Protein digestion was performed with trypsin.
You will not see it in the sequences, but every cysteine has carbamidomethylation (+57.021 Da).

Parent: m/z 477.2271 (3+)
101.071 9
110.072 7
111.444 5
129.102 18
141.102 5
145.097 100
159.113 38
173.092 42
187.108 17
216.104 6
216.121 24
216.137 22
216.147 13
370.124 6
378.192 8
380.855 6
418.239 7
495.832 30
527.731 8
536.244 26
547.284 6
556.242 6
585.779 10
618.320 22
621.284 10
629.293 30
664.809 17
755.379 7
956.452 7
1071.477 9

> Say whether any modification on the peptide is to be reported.
No modification to report.

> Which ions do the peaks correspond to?
110.072,imm. H
129.102,y1-H2O
145.097,a2
159.113,internal SV-CO
173.092,b2
187.108,internal SV
378.192,y6^2
418.239,y3
527.731,y9-NH3^2
536.244,y9^2
547.284,y4
585.779,y10^2
618.320,y5
629.293,y11^2
664.809,y12^2
755.379,y6
956.452,y8
1071.477,y9

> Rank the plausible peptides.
{"TASVDSNHAERDK": "99%"}

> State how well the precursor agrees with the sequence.
+0.1 ppm, based on a calculated m/z of 477.2271.

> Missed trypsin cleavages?
1 missed: after R11.

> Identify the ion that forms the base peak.
m/z 145.097 is assigned as a2, that is, the first 2 residues (TA), charge 1+, minus CO.